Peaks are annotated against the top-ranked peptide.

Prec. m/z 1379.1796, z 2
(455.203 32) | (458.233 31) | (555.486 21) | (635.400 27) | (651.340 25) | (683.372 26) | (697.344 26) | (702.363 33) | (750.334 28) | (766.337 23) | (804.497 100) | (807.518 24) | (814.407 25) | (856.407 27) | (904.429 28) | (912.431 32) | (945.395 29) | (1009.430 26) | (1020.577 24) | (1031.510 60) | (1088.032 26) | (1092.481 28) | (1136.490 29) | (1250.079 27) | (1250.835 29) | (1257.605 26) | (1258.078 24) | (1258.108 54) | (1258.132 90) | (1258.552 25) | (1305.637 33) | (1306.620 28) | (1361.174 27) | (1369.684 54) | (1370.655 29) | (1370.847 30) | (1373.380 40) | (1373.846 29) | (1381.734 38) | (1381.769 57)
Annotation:
697.34	b6
804.50	y7
912.43	b9
1020.58	y9
1258.11	y24++
1370.66	parent-NH3++
Sequence: IEPELDGSAQVTSHDASTN[Deamidated]GLINFIK (35%); alternatively none of these (65%)
Measured neutral mass: 2756.345 Da

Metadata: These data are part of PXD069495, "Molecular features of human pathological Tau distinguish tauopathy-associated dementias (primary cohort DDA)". The sample originates from Homo sapiens. The sample: material: cerebral cortex; clinical group: chronic traumatic encephalopathy; extract: sarkosyl-insoluble fraction. The digest was prepared with trypsin. MS/MS acquired on timsTOF Pro.